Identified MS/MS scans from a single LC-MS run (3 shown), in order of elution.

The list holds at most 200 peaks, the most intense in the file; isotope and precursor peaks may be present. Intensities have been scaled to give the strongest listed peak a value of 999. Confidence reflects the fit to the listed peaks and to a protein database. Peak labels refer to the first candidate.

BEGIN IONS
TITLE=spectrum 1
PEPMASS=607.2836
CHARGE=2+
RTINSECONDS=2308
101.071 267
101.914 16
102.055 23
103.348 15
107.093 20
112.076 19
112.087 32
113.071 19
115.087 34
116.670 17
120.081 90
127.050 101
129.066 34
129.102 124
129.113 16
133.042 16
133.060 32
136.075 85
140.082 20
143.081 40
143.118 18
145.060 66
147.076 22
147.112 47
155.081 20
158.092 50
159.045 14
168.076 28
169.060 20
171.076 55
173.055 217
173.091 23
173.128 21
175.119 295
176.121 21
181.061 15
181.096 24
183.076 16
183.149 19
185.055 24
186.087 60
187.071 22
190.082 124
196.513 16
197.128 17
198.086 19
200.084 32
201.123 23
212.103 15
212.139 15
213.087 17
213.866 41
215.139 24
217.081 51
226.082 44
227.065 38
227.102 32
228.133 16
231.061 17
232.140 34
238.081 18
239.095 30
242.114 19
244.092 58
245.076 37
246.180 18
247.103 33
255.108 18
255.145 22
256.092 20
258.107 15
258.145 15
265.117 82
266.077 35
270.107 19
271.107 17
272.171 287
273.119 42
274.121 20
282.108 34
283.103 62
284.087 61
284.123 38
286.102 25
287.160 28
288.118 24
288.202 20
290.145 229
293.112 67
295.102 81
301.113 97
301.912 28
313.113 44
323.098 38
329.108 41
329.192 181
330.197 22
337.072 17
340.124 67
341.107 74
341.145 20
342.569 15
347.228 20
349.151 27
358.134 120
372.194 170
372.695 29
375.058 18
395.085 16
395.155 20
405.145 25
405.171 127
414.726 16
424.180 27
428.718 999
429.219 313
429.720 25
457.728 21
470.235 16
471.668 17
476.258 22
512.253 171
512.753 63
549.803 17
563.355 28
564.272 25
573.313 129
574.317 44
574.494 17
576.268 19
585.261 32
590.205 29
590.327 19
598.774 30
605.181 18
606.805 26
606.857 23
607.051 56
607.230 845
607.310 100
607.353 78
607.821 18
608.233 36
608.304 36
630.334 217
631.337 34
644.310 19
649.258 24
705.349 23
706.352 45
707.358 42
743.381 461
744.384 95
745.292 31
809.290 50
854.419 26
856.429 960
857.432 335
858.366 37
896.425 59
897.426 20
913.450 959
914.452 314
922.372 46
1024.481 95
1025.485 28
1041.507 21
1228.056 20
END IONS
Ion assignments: 428.718 y8 2+, 856.429 y8, 913.450 y9, 743.381 y7, 857.432 y8 isotope, 914.452 y9 isotope, 429.219 y8 2+ isotope, 175.119 y1, 272.171 y2, 101.071 imm Q, 173.055 b2, 630.334 y6, 329.192 y3, 372.194 y7 2+, 573.313 y5, 358.134 b4, 301.113 b3, 744.384 y7 isotope, 1024.481 y10-NH3, 120.081 imm F, 341.107 b4-NH3, 340.124 b4-H2O, 145.060 a2, 283.103 b3-H2O, 284.087 b3-NH3, 186.087 internal QG, 896.425 y9-NH3, 244.092 internal DQ, 171.076 internal GP(ox), 158.092 y1-NH3, 574.317 y5 isotope, 273.119 a3, 143.081 internal GP(ox)-CO, 284.123 internal GP(ox)P(ox), 631.337 y6 isotope, 112.087 imm R-NH3, 585.261 internal P(ox)P(ox)GPFG, 227.102 internal P(ox)P(ox), 598.774 precursor-NH3 2+, 372.695 y7 2+ isotope, 1025.485 y10-NH3 isotope, 429.720 y8 2+ 2nd isotope, 476.258 y4, 330.197 y3 isotope, 255.145 y2-NH3, 176.121 y1 isotope, 1041.507 y10, 155.081 internal GP, 897.426 y9-NH3 isotope, 341.145 internal GP(ox)P(ox)G, 129.113 imm R
Putative peptide: GDQGP(ox)P(ox)GPFGPR [very likely, 90%]
Precursor error: +0.2 ppm
Explained intensity: 62%
Organism: Stylophora pistillata
Observed mass: 1212.553 Da

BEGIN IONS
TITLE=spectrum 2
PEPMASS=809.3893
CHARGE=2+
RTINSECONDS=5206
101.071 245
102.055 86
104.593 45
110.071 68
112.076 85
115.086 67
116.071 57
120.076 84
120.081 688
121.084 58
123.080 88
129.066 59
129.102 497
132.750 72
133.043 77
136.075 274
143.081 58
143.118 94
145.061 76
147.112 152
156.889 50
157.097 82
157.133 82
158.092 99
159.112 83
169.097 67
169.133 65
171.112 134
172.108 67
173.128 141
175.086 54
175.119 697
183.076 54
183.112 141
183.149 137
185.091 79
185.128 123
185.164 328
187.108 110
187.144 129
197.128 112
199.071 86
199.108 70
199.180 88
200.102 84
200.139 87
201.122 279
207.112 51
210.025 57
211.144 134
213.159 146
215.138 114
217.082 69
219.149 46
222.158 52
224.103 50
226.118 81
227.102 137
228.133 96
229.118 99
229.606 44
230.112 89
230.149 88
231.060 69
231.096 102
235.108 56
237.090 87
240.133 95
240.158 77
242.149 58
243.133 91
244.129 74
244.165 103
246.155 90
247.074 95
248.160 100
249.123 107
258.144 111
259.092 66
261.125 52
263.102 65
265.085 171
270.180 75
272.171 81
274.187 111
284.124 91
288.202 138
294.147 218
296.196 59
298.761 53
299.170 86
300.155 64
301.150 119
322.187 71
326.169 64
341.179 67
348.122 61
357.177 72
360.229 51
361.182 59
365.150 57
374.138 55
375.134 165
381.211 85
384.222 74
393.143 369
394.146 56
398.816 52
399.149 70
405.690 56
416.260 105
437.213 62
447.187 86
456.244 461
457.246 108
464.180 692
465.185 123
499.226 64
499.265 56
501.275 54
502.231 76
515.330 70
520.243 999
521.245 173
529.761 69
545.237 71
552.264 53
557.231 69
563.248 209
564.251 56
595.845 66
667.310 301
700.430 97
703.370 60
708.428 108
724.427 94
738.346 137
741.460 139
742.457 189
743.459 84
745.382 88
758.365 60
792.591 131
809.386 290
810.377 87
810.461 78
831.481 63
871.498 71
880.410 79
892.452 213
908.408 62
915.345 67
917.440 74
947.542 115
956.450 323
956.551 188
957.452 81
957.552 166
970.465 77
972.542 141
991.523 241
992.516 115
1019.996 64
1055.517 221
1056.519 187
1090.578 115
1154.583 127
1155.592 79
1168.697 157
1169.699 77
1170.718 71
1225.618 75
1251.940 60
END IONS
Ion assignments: 520.243 y4, 464.180 b4, 120.081 imm F, 129.102 y1-H2O, 456.244 y4-CH4SO, 393.143 b3, 956.450 y8, 667.310 y5, 809.386 precursor 2+, 101.071 imm Q, 991.523 y9-CH4SO, 1055.517 y9, 294.147 y2, 892.452 y8-CH4SO, 563.248 b5, 1056.519 y9 isotope, 521.245 y4 isotope, 265.085 b2, 375.134 b3-H2O, 147.112 y1, 738.346 y6, 1154.583 y10, 465.185 b4 isotope, 301.150 internal TQA, 457.246 y4-CH4SO isotope, 247.074 b2-H2O, 230.149 y2-CH4SO, 745.382 y7-CH4SO, 237.090 a2, 299.170 internal QAV, 102.055 imm E, 957.452 y8 isotope, 1155.592 y10 isotope, 502.231 y4-H2O, 270.180 internal AVV, 1225.618 y11, 545.237 b5-H2O, 437.213 internal FAAF, 121.084 imm F isotope, 365.150 a3, 564.251 b5 isotope, 394.146 b3 isotope, 374.138 internal PEM(ox)
Putative peptide: M(diox)TQAVVFAAFPEM(ox)K [very likely, 90%]
Precursor error: +3.8 ppm
Explained intensity: 42%
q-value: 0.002
Organism: Stylophora pistillata
Observed mass: 1616.764 Da

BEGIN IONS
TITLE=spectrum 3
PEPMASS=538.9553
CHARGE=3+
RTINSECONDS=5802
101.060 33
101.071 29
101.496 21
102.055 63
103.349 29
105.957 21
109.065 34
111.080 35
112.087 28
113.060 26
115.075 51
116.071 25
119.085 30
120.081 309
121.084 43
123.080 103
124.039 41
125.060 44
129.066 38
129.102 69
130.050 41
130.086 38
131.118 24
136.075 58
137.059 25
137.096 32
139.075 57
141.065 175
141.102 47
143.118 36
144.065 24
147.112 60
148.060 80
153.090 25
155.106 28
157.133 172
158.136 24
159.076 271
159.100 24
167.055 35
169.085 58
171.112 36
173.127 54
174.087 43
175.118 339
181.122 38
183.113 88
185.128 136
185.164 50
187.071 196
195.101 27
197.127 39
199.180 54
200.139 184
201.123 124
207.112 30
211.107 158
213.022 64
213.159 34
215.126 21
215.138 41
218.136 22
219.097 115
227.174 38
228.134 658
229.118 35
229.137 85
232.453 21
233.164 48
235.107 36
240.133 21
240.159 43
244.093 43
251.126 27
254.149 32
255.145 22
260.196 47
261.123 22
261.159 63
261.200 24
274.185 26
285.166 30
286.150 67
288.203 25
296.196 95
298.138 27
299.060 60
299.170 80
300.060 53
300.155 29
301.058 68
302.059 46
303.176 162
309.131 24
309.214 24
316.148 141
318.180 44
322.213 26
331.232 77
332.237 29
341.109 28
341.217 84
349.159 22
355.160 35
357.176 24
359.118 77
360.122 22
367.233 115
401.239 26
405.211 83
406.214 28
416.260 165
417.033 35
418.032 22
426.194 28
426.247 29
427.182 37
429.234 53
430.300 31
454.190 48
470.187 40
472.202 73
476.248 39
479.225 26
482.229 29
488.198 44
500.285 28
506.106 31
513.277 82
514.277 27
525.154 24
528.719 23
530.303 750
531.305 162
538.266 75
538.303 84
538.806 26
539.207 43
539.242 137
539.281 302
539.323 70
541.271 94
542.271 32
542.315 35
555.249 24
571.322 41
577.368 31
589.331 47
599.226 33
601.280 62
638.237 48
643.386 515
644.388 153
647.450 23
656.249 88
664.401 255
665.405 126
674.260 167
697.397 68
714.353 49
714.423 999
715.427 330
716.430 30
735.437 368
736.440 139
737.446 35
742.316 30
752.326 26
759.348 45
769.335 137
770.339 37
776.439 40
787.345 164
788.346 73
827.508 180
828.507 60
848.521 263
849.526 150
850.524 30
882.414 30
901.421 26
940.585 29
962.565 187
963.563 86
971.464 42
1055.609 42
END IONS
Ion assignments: 714.423 y6, 530.303 y4, 228.134 internal IN, 643.386 y5, 175.118 y1, 715.427 y6 isotope, 159.076 a2, 187.071 b2, 200.139 internal IN-CO, 827.508 y7, 157.133 internal IA-CO, 674.260 b7, 416.260 y3, 787.345 b8, 303.176 y2, 531.305 y4 isotope, 644.388 y5 isotope, 316.148 internal DLS, 769.335 b8-H2O, 185.128 internal IA, 201.123 internal LS, 656.249 b7-H2O, 183.113 internal LS-H2O, 229.137 internal IN isotope, 341.217 internal INI, 513.277 y4-NH3, 299.170 internal AIN, 359.118 b4, 472.202 b5, 788.346 b8 isotope, 697.397 y6-NH3, 286.150 y2-NH3, 102.055 imm E, 828.507 y7 isotope, 173.127 internal LS-CO, 199.180 internal LI-CO, 429.234 internal LSDL, 454.190 b5-H2O, 759.348 a8, 244.093 b3, 1055.609 y9, 971.464 b10, 227.174 internal LI, 770.339 b8-H2O isotope, 229.118 internal DL, 716.430 y6 2nd isotope, 882.414 b9-H2O, 285.166 y2-H2O, 101.071 imm Q, 940.585 y8, 341.109 b4-H2O, 112.087 imm R-NH3, 514.277 y4-NH3 isotope, 298.138 internal DLS-H2O, 158.136 internal IA-CO isotope, 360.122 b4 isotope
Putative peptide: GEGDLSDLIAINIQR at M+1 [near certain, 99%]
Explained intensity: 52%
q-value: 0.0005
Organism: Stylophora pistillata
Observed mass: 1613.844 Da (M+1 peak)

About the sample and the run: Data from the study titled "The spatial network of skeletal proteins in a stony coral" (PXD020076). organism=Stylophora pistillata. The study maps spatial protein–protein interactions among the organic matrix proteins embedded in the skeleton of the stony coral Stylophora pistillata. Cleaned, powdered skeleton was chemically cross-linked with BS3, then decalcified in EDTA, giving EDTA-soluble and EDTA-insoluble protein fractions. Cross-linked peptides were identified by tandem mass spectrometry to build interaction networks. Bleached skeletal powder cross-linked with BS3 (5 or 10 mM), decalcified in 0.5 M EDTA into soluble and insoluble fractions, SDS-PAGE stacked, in-gel trypsin digestion; C18 reversed-phase LC-MS/MS on Q Exactive HF, cross-link search. The digestion used trypsin. Mass spectrometer: Q Exactive HF.